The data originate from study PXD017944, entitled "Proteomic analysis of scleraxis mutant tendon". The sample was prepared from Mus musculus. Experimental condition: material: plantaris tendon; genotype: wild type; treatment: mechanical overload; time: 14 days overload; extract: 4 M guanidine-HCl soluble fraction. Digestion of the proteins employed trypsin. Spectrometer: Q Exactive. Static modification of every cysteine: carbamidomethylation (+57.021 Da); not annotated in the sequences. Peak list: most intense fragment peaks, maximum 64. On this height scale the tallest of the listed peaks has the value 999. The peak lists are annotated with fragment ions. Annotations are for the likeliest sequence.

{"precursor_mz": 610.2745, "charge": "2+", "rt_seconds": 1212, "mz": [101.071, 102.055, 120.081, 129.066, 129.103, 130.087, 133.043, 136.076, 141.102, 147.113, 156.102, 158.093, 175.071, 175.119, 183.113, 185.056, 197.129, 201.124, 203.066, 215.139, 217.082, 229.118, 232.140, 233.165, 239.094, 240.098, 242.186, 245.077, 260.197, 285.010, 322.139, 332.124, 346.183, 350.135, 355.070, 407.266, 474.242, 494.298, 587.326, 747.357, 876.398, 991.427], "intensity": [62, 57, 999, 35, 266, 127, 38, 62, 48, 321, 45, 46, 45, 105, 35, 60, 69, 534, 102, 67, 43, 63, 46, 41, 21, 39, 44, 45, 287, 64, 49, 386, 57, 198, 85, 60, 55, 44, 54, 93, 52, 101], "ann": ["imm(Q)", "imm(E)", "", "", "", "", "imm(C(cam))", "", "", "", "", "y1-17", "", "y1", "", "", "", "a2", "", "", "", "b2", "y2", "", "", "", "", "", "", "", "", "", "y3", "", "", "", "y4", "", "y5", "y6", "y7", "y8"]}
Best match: DIDECLQNGR
Probability correct: 99%
Modified residues: only the fixed ones
Theoretical neutral mass: 1218.5299 Da
Precursor mass error: +3.7 ppm
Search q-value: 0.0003
Order taken from the database: D1-I2